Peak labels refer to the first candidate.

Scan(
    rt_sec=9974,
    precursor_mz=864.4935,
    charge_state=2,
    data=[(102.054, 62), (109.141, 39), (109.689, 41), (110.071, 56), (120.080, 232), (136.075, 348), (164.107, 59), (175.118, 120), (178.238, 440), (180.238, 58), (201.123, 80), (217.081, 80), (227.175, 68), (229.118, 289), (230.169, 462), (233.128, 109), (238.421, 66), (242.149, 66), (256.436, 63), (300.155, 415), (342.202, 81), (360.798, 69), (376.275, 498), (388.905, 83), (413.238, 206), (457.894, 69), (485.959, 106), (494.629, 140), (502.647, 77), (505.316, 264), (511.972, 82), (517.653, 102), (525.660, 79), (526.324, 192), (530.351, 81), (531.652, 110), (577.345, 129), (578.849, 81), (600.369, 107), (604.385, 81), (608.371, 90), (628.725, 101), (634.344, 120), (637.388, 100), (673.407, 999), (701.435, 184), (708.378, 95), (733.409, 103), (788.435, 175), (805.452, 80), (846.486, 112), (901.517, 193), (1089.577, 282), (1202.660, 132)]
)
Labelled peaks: 102.054 -> imm E; 201.123 -> a2; 227.175 -> IL internal; 229.118 -> b2; 230.169 -> intact tag; 300.155 -> b3; 376.275 -> y1; 413.238 -> b4; 505.316 -> y2; 526.324 -> b5; 673.407 -> y4; 788.435 -> y5; 901.517 -> y6; 1089.577 -> y8; 1202.660 -> y9
Sequence: DLAILLGMLDPAEK(tmt)
How sure: confident
Modifications: a TMT 6/10/11-plex tag on K14; Calculated monoisotopic mass: 1726.9742 Da; Explained intensity: 50%; Cleavages seen: 10 of 13; Protein match: Peroxiredoxin-6 (PRDX6, A0ABI7WE97); Residues the ladder does not order: D1-L2, G7-M8, P11-A12

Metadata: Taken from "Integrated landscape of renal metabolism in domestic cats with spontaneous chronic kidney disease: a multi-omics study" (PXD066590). Source organism: Felis catus. Experimental condition: material: kidney cortex. Proteolytic enzyme: trypsin. Instrument of acquisition: Orbitrap Fusion Lumos.